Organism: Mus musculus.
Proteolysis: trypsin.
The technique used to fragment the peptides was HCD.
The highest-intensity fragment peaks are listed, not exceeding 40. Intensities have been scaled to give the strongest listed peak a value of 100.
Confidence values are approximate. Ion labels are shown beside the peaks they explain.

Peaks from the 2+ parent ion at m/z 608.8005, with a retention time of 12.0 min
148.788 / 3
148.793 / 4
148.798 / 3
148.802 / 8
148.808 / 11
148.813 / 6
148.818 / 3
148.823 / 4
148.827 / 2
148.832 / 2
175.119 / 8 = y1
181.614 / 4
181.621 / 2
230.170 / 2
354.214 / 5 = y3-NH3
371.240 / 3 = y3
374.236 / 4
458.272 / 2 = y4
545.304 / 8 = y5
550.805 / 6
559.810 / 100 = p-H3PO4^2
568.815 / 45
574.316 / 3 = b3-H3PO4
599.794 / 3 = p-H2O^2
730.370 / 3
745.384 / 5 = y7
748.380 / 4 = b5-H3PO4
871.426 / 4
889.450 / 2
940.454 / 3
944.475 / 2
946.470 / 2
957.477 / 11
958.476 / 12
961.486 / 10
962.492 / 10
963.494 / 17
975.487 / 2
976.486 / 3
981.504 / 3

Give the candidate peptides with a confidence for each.
[+304.2071]-S[+79.9663]AESSPVR (confidence 0.99)

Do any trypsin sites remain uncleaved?
No, none.